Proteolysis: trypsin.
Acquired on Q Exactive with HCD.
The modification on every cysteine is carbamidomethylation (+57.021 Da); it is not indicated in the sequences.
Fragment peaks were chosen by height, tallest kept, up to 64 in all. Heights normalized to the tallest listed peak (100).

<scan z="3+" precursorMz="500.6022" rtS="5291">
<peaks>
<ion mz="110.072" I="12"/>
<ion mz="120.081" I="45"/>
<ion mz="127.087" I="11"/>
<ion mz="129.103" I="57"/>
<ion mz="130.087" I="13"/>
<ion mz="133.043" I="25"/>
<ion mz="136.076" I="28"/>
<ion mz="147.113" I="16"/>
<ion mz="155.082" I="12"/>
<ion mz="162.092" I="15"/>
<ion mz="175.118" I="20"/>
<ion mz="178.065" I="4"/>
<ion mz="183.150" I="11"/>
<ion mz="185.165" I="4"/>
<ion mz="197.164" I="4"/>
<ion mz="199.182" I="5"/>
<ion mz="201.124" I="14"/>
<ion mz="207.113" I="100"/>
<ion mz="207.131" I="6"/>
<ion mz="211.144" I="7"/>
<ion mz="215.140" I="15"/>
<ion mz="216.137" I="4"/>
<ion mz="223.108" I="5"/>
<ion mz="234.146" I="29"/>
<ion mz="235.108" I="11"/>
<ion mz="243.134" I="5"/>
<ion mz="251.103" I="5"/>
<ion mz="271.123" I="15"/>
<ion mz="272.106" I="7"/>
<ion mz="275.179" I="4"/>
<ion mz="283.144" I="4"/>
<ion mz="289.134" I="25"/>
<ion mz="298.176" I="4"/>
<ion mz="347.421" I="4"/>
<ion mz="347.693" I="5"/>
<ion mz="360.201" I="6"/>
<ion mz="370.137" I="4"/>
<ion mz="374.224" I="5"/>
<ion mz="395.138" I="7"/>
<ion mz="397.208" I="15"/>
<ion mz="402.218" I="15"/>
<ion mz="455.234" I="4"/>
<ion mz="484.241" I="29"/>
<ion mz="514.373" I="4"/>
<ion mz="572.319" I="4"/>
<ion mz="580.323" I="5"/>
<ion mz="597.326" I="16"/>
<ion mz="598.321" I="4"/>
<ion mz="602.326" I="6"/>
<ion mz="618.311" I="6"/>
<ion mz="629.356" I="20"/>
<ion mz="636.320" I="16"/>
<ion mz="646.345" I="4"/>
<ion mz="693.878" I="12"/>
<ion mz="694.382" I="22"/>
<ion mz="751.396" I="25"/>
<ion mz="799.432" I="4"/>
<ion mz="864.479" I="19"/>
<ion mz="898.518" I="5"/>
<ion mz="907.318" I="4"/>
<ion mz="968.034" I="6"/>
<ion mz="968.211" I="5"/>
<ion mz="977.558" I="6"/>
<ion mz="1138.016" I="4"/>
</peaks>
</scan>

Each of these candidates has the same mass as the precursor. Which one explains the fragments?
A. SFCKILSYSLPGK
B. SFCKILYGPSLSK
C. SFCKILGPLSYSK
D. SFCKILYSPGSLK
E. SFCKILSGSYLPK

SFCKILGPLSYSK, option C. Series b and y, matched ions: 7 for A, 8 for B, 13 for C, 7 for D and 7 for E.

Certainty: 0.99
Peak identities: 120.081 -> imm(F), 127.087 -> int(GP-28), 129.103 -> y1-18, 130.087 -> y1-17, 133.043 -> imm(C(cam)), 136.076 -> imm(Y), 147.113 -> y1, 155.082 -> int(GP), 183.150 -> int(PL-28), 201.124 -> int(LS), 207.113 -> a2, 211.144 -> int(PL), 216.137 -> y2-18, 223.108 -> int(SY-28), 234.146 -> y2, 235.108 -> b2, 251.103 -> int(SY), 289.134 -> int(CK), 298.176 -> int(PLS), 347.693 -> y6^2+, 395.138 -> b3, 397.208 -> y3, 402.218 -> int(CKI), 484.241 -> y4, 597.326 -> y5, 618.311 -> b5-18, 636.320 -> b5, 694.382 -> y6, 751.396 -> y7, 864.479 -> y8, 977.558 -> y9